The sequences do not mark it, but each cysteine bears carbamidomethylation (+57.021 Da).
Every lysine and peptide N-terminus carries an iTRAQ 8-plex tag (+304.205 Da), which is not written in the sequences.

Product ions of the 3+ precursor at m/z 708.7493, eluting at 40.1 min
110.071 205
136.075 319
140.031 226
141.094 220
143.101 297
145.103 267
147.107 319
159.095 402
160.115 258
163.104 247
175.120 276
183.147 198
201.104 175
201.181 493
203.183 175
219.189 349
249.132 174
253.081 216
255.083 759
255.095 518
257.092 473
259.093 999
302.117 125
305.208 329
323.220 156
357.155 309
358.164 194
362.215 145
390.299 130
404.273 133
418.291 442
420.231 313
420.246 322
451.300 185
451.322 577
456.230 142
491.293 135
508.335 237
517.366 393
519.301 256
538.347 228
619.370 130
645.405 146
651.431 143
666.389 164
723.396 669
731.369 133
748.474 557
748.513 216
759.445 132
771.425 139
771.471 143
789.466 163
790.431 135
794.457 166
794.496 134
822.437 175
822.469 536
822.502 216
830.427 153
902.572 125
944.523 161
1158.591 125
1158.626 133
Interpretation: DVFGVPMQVVPLSK, secure
Molecular formula: C84[13C]14H162N22[15N]2O25S
Calculated monoisotopic mass: 2123.2274 Da
Precursor mass error: -0.6 ppm
Explained intensity: 21%
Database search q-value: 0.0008
Measured neutral mass: 2123.226 Da
Fragment annotation: b1 = 420.246, y1 = 451.322, b2 = 519.301, y2 = 538.347, y3 = 651.431, b3 = 666.389, b4 = 723.396, y4 = 748.474, y12-H2O^2 = 794.457, b5 = 822.469

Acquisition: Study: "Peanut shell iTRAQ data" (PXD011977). Species of origin: Arachis hypogaea. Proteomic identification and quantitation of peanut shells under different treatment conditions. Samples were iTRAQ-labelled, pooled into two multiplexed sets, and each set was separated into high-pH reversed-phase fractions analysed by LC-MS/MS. Recorded for this sample: run type: fraction series; material: shell; extract: high-pH reversed-phase peptide fraction; itraq channels: mixed treatment conditions. Enzyme: trypsin. The spectra were recorded on TripleTOF 5600.